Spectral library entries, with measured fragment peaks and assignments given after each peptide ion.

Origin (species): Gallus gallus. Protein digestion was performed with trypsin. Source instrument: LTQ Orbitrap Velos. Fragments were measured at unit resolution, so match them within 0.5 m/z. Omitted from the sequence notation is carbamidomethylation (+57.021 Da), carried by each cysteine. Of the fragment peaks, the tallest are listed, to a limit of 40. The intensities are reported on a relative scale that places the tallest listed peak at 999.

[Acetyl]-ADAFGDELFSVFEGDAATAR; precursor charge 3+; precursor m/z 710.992
m/z:272.25; height:45; label:a3
m/z:300.23; height:189; label:b3
m/z:347.35; height:54; label:y3
m/z:418.48; height:54; label:y4
m/z:447.30; height:116; label:b4
m/z:448.40; height:34; label:b4 isotope
m/z:469.42; height:55; label:y9++
m/z:562.99; height:35
m/z:588.99; height:39; label:b11-H2O++
m/z:604.48; height:50; label:y6
m/z:635.60; height:89
m/z:661.50; height:246; label:y7
m/z:662.50; height:82; label:y7 isotope
m/z:667.60; height:111
m/z:674.16; height:88
m/z:677.75; height:55
m/z:682.50; height:66
m/z:732.05; height:98
m/z:748.35; height:133; label:b7
m/z:749.37; height:115
m/z:777.10; height:118
m/z:778.20; height:108
m/z:779.07; height:91
m/z:814.17; height:216
m/z:834.15; height:199; label:y16-H2O++
m/z:842.39; height:145
m/z:843.24; height:999; label:y16++
m/z:844.01; height:162
m/z:893.41; height:150
m/z:907.35; height:100
m/z:908.01; height:74
m/z:916.80; height:662; label:y17++
m/z:917.54; height:154
m/z:937.49; height:111; label:y9
m/z:943.61; height:72
m/z:952.77; height:130
m/z:1008.57; height:48; label:b9
m/z:1009.66; height:76; label:y19++
m/z:1024.47; height:49
m/z:1176.45; height:60
Match confidence: 99%